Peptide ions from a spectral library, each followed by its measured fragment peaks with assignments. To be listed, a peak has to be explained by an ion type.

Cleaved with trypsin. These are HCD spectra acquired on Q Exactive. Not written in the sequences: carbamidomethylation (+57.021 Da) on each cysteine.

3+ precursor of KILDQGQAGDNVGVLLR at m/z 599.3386
129.066 4 AG internal
158.093 4 y1-NH3+
175.119 21 y1+
185.165 8 VL-CO internal
186.088 6 QG internal
199.181 5 IL-CO internal
213.160 4 VL internal
227.176 4 IL internal
230.078 5 DN internal
242.186 3 b2+
244.093 7 DQ internal
270.181 7 GVL internal
271.177 8 y2-NH3+
287.100 4 GDN internal
288.203 8 y2+
301.114 3 DQG internal
337.260 4 b3-H2O+
355.271 9 b3+
358.136 4 AGDN internal
384.262 5 y3-NH3+
401.287 19 y3+
429.172 3 DQGQ internal
470.300 7 b4+
500.355 10 y4+
557.378 100 y5+
655.379 3 b6+
656.451 11 y6+
770.489 9 y7+
783.437 7 b7+
854.474 3 b8+
885.518 3 y8+
925.514 5 y9-NH3+
942.537 10 y9+
996.548 4 y10-NH3+
1013.577 7 y10+
1026.519 7 b10+
1140.567 8 b11+
Certainty: very strong

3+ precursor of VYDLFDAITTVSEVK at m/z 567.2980
120.081 84 immonium F
129.102 63 y1-H2O+
130.086 43 y1-NH3+
136.075 100 immonium Y
147.113 53 y1+
173.128 26 TV-CO internal
201.124 42 TV internal
235.144 56 a2+
246.181 50 y2+
378.167 37 b3+
462.252 49 y4+
561.327 32 y5+
662.371 54 y6+
763.424 32 y7+
Certainty: very strong

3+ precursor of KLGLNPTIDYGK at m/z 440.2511
129.103 100 y1-H2O+
130.087 28 y1-NH3+
136.076 53 immonium Y
141.102 9 b3-H2O++
147.113 35 y1+
186.124 7 y2-H2O+
204.135 19 y2+
242.186 10 b2+
367.198 22 y3+
482.226 10 y4+
509.308 11 b5-NH3+
595.311 12 y5+
Certainty: very strong

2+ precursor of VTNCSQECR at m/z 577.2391
133.043 18 immonium C(cam)
173.129 71 a2+
175.119 55 y1+
183.113 36 b2-H2O+
198.087 11 TN-H2O internal
201.124 44 b2+
216.098 17 TN internal
275.081 19 NC internal
297.158 18 b3-H2O+
335.150 55 y2+
420.163 9 y6++
464.194 29 y3+
592.251 31 y4+
661.271 10 y5-H2O+
679.283 97 y5+
822.294 11 y6-NH3+
839.315 70 y6+
936.338 24 y7-NH3+
953.359 100 y7+
1036.401 11 y8-H2O+
1037.388 12 y8-NH3+
1054.406 35 y8+
Certainty: very strong

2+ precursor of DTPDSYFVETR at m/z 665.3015
120.081 16 immonium F
136.076 12 immonium Y
158.093 10 y1-NH3+
175.119 54 y1+
185.092 45 PD-CO internal
189.087 44 a2+
213.087 77 PD internal
217.082 15 b2+
259.140 9 y2-NH3+
276.167 72 y2+
282.109 17 PDS-H2O internal
300.119 39 PDS internal
388.181 8 y3-NH3+
405.210 44 y3+
504.279 42 y4+
557.266 12 y9++
651.347 93 y5+
814.409 40 y6+
901.441 100 y7+
998.455 10 y8-H2O+
1016.469 86 y8+
1113.523 67 y9+
Certainty: very strong

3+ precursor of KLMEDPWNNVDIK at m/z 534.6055
129.103 82 y1-H2O+
130.087 24 y1-NH3+
147.113 40 y1+
159.092 100 immonium W
242.186 8 b2+
260.197 45 y2+
328.162 8 NNV internal
329.148 11 NVD internal
375.224 14 y3+
443.188 14 NNVD internal
474.292 10 y4+
502.269 23 b4+
588.337 15 y5+
599.289 13 b5-H2O+
617.299 25 b5+
702.378 29 y6+
714.348 9 b6+
Certainty: very strong